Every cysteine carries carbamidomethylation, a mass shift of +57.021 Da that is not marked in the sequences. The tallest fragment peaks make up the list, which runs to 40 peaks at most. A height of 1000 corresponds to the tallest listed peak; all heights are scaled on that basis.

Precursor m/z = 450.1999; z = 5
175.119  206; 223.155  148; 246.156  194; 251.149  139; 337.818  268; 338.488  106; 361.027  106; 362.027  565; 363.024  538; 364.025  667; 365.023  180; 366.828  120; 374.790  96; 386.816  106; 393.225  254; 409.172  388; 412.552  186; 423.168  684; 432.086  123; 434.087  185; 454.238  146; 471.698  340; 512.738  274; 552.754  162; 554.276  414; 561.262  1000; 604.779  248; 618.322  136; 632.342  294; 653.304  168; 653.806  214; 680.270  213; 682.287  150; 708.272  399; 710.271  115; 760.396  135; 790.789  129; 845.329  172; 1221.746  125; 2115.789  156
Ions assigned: 175.119: y1; 246.156: y2; 393.225: y3; 512.738: y8²⁺; 561.262: y9²⁺; 604.779: y10²⁺; 653.304: y11²⁺; 251.149: b2; 708.272: b5; 845.329: b6; 423.168: b6²⁺; 471.698: b7²⁺; 552.754: y9-NH3²⁺; 223.155: a2; 653.806: y11²⁺ 13C
Possible identities: {"HLCCHHPPSPARDECFAR": "very strong, 99%"}
Modified residues: only the fixed ones
Molecular formula: C93H139N33O27S3
Calculated monoisotopic mass: 2245.9680 Da
Explained intensity: 45%
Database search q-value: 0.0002
Protein match: Extracellular matrix protein 1 (ECM1, A0A0B8RTR5)
Location: 382-399

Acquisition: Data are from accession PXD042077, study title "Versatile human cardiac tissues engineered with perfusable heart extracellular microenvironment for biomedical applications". The origin of the sample is Sus scrofa domesticus. Experimental condition: material: decellularized heart extracellular matrix hydrogel. The protease used was trypsin. Acquisition: HCD on Q Exactive HF.